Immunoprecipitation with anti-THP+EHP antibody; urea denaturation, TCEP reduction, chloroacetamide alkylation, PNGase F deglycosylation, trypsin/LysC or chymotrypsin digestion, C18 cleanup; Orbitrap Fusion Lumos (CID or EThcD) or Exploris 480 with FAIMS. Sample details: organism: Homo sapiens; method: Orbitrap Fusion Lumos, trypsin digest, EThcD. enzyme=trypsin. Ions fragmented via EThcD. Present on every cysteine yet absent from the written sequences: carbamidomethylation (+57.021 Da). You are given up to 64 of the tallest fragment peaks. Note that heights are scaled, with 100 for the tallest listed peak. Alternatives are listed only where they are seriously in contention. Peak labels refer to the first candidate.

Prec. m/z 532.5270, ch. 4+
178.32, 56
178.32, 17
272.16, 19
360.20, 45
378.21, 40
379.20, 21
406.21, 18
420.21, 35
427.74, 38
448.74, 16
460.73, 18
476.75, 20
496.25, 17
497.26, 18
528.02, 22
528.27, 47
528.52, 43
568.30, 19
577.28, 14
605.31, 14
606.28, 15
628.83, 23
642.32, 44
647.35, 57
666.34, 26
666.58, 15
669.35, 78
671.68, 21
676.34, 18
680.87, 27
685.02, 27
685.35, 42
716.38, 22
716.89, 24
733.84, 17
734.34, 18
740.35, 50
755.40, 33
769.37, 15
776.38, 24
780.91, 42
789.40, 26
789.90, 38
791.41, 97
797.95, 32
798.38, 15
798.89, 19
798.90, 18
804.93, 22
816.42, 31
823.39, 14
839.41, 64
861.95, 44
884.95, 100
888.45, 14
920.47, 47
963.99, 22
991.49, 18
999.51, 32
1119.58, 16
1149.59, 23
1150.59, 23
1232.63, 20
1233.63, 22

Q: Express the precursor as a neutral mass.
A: The m/z less the proton mass (1.00728), all multiplied by 4, is 2126.079 Da.

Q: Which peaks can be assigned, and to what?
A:
360.20 z4
497.26 z5 +H
568.30 z6 +A
448.74 z9(2+) +KAE
669.35 z13(2+)
804.93 z16(2+) +ALS
861.95 z17(2+) +N
406.21 c3 +QM[Oxidation]L
791.41 c7
1232.63 c11
680.87 c12(2+) +K
716.38 c13(2+) +A
780.91 c14(2+) +E
816.42 c15(2+) +A
884.95 c16(2+) +H
920.47 c17(2+) +A
963.99 c18(2+) +S
999.51 c19(2+) +A
496.25 y5-NH3
798.90 b15-H2O(2+)
528.02 precursor-H2O(4+)
528.27 precursor-NH3(4+)
272.16 internal ALS
528.52 precursor-NH3(4+) M+1
716.89 c13(2+) M+1
1233.63 c11 M+1

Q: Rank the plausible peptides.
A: QM[Oxidation]LNALSDVLNKAEAHASAK
ID confidence: 0.99

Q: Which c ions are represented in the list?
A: c3, c7, c11, c12, c13, c14, c15, c16, c17, c18 and c19.

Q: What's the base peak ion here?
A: Peak at m/z 884.95, assigned c16(2+): the first 16 residues (QMLNALSDVLNKAEAH), charge 2+.